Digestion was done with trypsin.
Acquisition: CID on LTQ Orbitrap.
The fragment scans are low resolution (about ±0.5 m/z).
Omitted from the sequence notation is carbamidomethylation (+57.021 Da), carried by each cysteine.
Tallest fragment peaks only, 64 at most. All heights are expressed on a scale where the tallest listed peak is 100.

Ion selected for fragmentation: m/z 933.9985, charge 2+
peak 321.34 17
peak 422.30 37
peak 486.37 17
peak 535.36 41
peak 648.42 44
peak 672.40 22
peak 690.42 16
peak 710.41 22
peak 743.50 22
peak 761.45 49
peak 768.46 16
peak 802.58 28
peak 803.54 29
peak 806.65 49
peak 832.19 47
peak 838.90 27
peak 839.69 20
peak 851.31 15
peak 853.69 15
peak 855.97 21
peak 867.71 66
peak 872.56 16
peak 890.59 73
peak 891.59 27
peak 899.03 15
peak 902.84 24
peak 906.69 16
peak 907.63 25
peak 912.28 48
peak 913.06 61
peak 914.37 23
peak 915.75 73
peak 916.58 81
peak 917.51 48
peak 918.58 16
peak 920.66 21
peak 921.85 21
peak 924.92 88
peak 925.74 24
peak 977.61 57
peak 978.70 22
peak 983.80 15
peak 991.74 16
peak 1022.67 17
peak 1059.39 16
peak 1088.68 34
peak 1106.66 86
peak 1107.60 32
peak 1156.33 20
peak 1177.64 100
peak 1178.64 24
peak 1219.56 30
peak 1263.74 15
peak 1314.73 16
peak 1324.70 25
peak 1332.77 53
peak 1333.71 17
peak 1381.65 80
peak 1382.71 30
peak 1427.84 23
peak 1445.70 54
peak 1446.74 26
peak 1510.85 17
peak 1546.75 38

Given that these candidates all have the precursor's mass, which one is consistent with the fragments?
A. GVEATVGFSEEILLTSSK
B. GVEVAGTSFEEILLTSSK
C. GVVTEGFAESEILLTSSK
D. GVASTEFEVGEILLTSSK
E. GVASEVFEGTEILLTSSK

It is C, GVVTEGFAESEILLTSSK. Per candidate, the matched b and y ions number 14 for A, 13 for B, 20 for C, 14 for D and 17 for E.

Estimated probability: 0.90
Peak labels:
ion	m/z
y3	321.34
y4	422.30
b5	486.37
y5	535.36
y6	648.42
b7-H2O	672.40
b7	690.42
y7-H2O or b8-H2O	743.50
b8 or y7	761.45
y15(2+)	806.65
y16(2+)	855.97
y8-H2O or b9-H2O	872.56
y8	890.59
y8+i	891.59
precursor-H2O(2+)	924.92
y9	977.61
y9+i	978.70
y10	1106.66
y10+i	1107.60
y11	1177.64
y11+i	1178.64
b12	1219.56
b13-H2O	1314.73
y12	1324.70
b13	1332.77
b13+i	1333.71
y13	1381.65
y13+i	1382.71
b14-H2O	1427.84
b14	1445.70
b14+i	1446.74
y14	1510.85
b15	1546.75